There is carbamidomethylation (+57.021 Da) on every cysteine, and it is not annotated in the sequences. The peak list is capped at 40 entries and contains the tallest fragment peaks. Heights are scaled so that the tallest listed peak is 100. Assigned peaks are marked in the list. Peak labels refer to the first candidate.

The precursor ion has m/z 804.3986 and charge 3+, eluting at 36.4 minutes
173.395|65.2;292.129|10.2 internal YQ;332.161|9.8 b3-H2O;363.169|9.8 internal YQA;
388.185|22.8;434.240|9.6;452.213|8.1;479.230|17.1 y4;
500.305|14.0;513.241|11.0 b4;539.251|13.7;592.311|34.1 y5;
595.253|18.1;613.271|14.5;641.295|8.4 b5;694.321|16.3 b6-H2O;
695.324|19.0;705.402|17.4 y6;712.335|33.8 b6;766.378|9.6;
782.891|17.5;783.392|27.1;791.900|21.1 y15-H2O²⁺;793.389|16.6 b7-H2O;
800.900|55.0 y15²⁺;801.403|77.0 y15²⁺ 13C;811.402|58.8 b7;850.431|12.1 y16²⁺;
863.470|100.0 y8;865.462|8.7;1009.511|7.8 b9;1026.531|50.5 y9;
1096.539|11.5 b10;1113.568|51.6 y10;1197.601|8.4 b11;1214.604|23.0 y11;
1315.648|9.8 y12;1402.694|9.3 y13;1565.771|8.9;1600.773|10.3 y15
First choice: VSYYQAVPTSTTSYGTIINSMK
P(correct): 0.99
Modified residues: none | Chemical formula: C107H167N25O36S | Monoisotopic mass: 2410.1726 Da | Precursor mass error: +0.6 ppm | Explained intensity: 73% | Bonds covered: 13 of 21 | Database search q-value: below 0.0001 | Taxon: Ferrimicrobium acidiphilum | Residues the ladder does not order: V1-Y4, P8-T9, G15-T16, N19-K22

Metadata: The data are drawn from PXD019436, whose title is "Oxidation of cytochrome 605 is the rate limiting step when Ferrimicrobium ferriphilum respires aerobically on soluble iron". The sample was sourced from Ferrimicrobium acidiphilum DSM 19497. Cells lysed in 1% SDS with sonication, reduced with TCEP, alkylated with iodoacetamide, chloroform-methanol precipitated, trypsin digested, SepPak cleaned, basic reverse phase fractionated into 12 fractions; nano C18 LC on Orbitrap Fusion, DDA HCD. Sample details: run type: fraction series; strain: DSM 19497; material: cells; fraction: basic reverse phase fraction 01. For digestion, trypsin was used. MS instrument: Orbitrap Fusion | fragmentation: HCD.